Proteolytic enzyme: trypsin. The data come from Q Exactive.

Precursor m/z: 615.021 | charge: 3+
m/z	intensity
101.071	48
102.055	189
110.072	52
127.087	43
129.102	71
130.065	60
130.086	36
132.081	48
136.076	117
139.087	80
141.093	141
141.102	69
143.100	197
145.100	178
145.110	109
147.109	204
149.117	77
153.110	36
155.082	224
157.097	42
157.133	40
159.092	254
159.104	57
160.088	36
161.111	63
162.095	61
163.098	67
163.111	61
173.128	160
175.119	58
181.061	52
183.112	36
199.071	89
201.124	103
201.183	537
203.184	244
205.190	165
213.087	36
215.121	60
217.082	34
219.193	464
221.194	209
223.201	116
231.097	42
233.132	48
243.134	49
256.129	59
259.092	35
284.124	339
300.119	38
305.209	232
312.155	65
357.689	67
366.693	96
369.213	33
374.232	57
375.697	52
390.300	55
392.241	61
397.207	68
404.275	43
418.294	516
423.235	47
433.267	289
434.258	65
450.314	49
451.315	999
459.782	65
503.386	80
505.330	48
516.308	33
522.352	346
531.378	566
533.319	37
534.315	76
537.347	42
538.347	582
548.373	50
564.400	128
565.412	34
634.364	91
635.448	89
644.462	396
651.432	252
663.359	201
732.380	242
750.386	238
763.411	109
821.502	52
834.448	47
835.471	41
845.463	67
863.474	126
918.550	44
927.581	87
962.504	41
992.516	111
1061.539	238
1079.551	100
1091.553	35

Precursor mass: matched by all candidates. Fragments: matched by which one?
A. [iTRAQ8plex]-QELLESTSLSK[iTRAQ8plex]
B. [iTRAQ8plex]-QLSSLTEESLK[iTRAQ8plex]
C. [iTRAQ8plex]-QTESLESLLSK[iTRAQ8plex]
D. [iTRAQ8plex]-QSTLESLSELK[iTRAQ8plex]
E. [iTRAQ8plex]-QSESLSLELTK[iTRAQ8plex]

C, [iTRAQ8plex]-QTESLESLLSK[iTRAQ8plex].

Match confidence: 0.99
Peak identities: 451.315 -> y1, 538.347 -> y2, 651.432 -> y3, 433.267 -> b1, 534.315 -> b2, 663.359 -> b3, 750.386 -> b4, 863.474 -> b5, 992.516 -> b6, 1079.551 -> b7, 516.308 -> b2-H2O, 732.380 -> b4-H2O, 845.463 -> b5-H2O, 1061.539 -> b7-H2O, 101.071 -> immonium Q, 102.055 -> immonium E, 305.209 -> whole tag